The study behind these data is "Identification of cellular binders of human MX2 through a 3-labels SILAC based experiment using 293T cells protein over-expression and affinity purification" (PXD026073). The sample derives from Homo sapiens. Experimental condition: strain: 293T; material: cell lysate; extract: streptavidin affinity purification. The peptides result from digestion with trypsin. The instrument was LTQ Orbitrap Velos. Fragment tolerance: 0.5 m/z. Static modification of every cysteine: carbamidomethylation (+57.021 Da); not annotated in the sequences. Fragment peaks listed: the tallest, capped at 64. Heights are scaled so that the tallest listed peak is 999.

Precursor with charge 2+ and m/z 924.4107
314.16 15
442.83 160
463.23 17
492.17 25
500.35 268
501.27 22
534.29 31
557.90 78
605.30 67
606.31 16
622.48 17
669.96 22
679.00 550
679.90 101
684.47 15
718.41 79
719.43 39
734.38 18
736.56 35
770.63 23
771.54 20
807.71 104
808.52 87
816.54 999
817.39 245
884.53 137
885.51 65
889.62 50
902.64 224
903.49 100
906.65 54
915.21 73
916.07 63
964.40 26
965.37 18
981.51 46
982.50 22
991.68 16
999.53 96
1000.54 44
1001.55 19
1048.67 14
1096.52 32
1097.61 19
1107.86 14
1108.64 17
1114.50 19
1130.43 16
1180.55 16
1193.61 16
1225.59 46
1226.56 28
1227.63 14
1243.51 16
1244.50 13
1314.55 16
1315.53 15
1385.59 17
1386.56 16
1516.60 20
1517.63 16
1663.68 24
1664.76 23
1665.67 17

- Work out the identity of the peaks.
    463.23 y3 +MFR(+10.01)
  534.29 y4 +A
  718.41 y6 +LA
  884.53 y7 +R(+10.01)
  442.83 y7^2+
  999.53 y8 +D
  500.35 y8^2+
  557.90 y9^2+ +D
  679.00 y11^2+ +IE
  736.56 y12^2+ +D
  816.54 y13^2+ +C
  492.17 b4
  964.40 b8
  1130.43 b9 +R(+10.01)
  1243.51 b10 +L
  1314.55 b11 +A
  1385.59 b12 +A
  1516.60 b13 +M
  1663.68 b14 +F
  981.51 y8-H2O
  1096.52 y9-H2O
  669.96 y11-H2O^2+
  719.43 y6 isotope
  885.51 y7 isotope
  965.37 b8 isotope
  1000.54 y8 isotope
  1244.50 b10 isotope
  1315.53 b11 isotope
  1386.56 b12 isotope
  1517.63 b13 isotope
  1664.76 b14 isotope

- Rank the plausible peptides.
  TDCDIEDDR(+10.01)LAAMFR(+10.01)
P(correct): 0.99
Other candidates: -

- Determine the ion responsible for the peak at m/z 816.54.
  Identity of m/z 816.54: y13^2+ - the last 13 residues (CDIEDDRLAAMFR), charge 2+.

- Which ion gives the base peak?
  At m/z 816.54 the ion is y13^2+, which denotes the last 13 residues (CDIEDDRLAAMFR), charge 2+.

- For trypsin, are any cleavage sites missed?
  Missed cleavages: none.

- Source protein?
  Acetyl-CoA carboxylase 1 (ACACA, Q13085), residues 1295 to 1309.